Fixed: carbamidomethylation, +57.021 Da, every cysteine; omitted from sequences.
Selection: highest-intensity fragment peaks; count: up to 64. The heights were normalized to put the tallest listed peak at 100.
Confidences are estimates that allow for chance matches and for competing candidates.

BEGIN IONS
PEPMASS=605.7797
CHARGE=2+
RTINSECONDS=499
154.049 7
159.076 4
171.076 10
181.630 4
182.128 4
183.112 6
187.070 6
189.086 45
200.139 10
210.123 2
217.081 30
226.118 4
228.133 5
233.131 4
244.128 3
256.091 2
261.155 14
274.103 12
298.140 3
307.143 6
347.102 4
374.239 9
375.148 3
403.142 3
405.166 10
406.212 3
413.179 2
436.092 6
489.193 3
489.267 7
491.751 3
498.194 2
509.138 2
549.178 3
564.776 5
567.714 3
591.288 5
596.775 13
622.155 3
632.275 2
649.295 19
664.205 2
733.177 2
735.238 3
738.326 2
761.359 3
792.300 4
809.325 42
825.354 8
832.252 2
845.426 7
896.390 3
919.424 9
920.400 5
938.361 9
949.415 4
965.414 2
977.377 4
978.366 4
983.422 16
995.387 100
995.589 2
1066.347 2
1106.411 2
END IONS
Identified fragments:
* 307.143 = y2 +CK
* 406.212 = y3 +V
* 591.288 = y5 +GQ
* 738.326 = y6 +M[Oxidation]
* 825.354 = y7 +S
* 413.179 = y7²⁺
* 896.390 = y8 +A
* 983.422 = y9 +S
* 228.133 = b2 +QV
* 761.359 = y7-CH4SO
* 919.424 = y9-CH4SO
* 965.414 = y9-H2O
* 210.123 = b2-H2O
* 298.140 = b3-NH3
* 200.139 = a2
* 596.775 = precursor-H2O²⁺
Rank 1: QVSASM[Oxidation]GQVCK, probability 0.99
Molecular formula: C47H83N15O18S2
Error: -2.8 ppm
Matched intensity: 17%
Bonds covered: 7 of 10
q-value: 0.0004
Protein: Vacuolar protein-sorting-associated protein 46 (DID2, P69771)
Position in protein: 91-101
Taxon: Saccharomyces cerevisiae
Order not fixed by the main ion series: Q1-V2, G7-Q8, C10-K11
Probably mixed in: SEGECCDLNK (2+, m/z 606.24): b2 217.081, y2 261.155, b3 274.103, y3 374.239, b4 403.142, y4 489.267, y5 649.295, y6 809.325, y7 938.361, y8 995.387

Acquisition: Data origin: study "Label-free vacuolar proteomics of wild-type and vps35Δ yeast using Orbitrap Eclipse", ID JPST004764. This sample is of Saccharomyces cerevisiae origin. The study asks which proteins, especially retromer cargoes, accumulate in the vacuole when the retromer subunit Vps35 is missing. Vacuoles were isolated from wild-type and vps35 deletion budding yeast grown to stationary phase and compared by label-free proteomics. Sample conditions: strain: BY4741; material: isolated vacuoles; genotype: vps35 deletion; time: stationary phase. The proteins were cleaved with trypsin. MS instrument: Orbitrap Eclipse | fragmentation: HCD.